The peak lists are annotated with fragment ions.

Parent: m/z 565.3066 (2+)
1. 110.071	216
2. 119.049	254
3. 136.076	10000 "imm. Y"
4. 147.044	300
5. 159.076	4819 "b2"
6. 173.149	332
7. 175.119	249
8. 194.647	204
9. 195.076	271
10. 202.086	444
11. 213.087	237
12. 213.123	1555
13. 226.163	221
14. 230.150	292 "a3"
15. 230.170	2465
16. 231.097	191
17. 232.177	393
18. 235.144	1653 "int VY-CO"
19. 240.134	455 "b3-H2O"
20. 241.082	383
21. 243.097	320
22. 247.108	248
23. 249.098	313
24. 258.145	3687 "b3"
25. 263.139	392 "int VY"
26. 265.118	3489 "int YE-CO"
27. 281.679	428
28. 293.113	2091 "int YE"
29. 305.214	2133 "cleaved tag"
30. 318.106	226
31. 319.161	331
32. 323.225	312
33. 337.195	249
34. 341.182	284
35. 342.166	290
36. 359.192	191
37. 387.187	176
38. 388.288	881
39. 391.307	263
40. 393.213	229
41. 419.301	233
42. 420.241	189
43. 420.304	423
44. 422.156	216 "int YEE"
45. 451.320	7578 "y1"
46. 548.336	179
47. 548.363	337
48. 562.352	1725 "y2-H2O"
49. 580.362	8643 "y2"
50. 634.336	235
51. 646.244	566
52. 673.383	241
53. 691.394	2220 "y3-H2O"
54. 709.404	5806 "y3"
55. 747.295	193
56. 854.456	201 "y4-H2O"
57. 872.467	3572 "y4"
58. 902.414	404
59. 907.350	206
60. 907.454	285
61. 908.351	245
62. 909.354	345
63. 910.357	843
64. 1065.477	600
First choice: TGVYEEK[TMTpro]
Est. probability: 95%
Mods: a TMTpro tag on K7; Share of listed intensity explained: 77%; Backbone bonds with an ion: 5 of 6; Organism: Mus musculus; Observed mass: 1128.599 Da; Order not shown by the fragments: T1-G2

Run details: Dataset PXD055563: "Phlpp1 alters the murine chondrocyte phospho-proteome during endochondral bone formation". The material is from Mus musculus. Recorded for this sample: material: chondrocytes; extract: total protein (unenriched); fraction: 09. Digestion was done with trypsin. MS used: Orbitrap Fusion Lumos.